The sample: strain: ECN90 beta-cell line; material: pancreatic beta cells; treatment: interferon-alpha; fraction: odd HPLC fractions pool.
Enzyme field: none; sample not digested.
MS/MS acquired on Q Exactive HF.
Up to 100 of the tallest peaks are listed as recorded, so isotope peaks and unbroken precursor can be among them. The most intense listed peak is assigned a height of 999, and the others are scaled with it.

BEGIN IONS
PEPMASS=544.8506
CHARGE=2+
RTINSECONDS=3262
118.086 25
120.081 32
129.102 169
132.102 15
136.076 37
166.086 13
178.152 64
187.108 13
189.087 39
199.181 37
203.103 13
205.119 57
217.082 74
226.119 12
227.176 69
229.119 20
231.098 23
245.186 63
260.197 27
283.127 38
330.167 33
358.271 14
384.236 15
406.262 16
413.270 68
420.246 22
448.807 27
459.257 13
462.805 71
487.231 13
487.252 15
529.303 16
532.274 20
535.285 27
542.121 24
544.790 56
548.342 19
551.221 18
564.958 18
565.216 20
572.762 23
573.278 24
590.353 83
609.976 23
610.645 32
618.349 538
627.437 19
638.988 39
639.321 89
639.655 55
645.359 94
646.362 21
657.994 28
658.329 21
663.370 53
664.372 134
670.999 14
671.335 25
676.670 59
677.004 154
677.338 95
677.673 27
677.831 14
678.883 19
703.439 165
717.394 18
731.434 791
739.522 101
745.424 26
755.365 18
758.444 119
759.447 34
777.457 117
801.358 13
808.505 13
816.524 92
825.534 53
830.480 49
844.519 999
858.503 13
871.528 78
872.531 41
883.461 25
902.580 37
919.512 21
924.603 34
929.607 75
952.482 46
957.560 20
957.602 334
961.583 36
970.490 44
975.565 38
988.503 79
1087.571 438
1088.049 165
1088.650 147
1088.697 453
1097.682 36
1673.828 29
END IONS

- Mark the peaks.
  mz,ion
132.102,y1 +L
245.186,y2 +L
358.271,y3 +L
384.236,b3 +VRQ
618.349,b5 +PH
731.434,b6 +I
844.519,b7 +L
957.602,b8 +L
227.176,y2-H2O
590.353,a5
703.439,a6
816.524,a7
929.607,a8
1088.697,p

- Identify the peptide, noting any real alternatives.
  VRQPHILLL, high

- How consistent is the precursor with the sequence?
  Referenced to the computed m/z of 544.8506, the error is 0.0 ppm.